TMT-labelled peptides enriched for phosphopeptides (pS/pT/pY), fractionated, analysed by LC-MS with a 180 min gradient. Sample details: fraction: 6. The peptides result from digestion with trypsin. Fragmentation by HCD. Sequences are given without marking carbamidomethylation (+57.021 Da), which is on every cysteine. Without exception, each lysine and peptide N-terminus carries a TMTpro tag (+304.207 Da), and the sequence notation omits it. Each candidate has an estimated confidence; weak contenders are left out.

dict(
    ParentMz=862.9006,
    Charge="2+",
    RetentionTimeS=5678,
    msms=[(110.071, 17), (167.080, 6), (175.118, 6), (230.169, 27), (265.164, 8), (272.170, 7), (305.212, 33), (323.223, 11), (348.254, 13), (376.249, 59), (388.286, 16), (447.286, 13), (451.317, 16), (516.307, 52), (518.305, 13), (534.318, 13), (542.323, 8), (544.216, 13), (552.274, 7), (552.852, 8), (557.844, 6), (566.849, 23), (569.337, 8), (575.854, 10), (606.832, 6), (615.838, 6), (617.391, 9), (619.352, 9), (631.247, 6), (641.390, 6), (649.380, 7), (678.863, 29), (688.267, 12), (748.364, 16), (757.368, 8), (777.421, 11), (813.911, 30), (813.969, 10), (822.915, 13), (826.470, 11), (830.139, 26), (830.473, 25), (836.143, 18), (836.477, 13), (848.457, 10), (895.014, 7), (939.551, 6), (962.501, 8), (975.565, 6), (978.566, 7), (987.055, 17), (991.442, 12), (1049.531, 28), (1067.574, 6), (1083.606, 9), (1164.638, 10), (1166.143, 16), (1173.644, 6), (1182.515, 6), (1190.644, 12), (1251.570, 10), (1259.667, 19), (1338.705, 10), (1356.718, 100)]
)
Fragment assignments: 110.071: Imm-H | 305.212: whole tag | 348.254: a1 | 376.249: b1 | 542.323: b3-H3PO4 | 544.216: y4 | 631.247: y5 | 641.390: b4-H3PO4 | 688.267: y6 | 748.364: b12-H3PO4(2+) | 813.911: precursor-H3PO4(2+) | 826.470: b6-H3PO4 | 939.551: b7-H3PO4 | 1083.606: b9-H3PO4 | 1251.570: y12-H3PO4
Proposed sequence: APS(+79.97)VANIGSHCDL
Match probability: 99%
Mods: phosphorylation on S3
Chemical formula: C63[13C]7H115N18[15N]2O26PS
Calculated monoisotopic mass: 1723.7925 Da
Precursor error: -3.4 ppm
Backbone bonds with an ion: 4 of 12
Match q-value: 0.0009